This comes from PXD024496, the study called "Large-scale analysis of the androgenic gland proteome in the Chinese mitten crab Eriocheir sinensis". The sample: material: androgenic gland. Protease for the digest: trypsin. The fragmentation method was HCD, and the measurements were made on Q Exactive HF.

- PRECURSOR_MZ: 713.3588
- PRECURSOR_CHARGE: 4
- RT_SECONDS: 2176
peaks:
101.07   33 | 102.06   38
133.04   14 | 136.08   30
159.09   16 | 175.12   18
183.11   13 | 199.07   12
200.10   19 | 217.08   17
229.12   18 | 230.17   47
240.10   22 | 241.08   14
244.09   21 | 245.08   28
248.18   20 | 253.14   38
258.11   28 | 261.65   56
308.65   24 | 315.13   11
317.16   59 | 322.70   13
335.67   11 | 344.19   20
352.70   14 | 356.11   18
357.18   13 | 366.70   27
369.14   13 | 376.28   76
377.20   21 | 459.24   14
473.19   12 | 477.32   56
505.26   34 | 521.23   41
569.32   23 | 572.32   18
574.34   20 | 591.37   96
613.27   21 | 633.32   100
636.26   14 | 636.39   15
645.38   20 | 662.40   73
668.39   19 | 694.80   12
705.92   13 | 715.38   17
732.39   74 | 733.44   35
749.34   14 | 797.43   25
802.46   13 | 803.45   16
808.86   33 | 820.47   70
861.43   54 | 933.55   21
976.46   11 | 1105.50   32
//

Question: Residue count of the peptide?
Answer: It contains 21 residues.

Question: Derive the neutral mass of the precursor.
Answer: The value is 2849.406 Da, the product of (m/z − 1.00728) and 4.

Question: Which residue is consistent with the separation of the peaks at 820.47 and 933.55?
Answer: It works out to 113.08, which fits leucine or isoleucine (L/I) (residue mass 113.08).

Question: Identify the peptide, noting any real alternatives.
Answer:
- (+229.16)-M(+15.99)QQVEN(+0.98)ELDQAQEQLSAANTK(+229.16)	98%

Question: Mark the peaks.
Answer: immonium Q 101.07, immonium E 102.06, int. QA 200.10, int. EN(+0.98)-CO 217.08, int. VE 229.12, cleaved tag 230.17, int. QE-H2O 240.10, int. DQ 244.09, int. EN(+0.98) 245.08, int. QE 258.11, int. DQA 315.13, y4-H2O²⁺ 322.70, int. QVE 357.18, y1 376.28, b1 377.20, int. VEN(+0.98)E 473.19, y2 477.32, b2 505.26, b3-CH4SO 569.32, y3-NH3 574.34, y3 591.37, b3 633.32, y4-NH3 645.38, y4 662.40, b4-CH4SO 668.39, b4 732.39, y5 733.44, b5-CH4SO 797.43, y6-H2O 802.46, y6-NH3 803.45, y6 820.47, b5 861.43, y7 933.55, b6 976.46, b7 1105.50

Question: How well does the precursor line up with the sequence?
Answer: That is an error of -2.0 ppm, since the calculated m/z is 713.3602.

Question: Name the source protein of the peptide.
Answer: Tropomyosin (A4URH3), residues 50 to 70.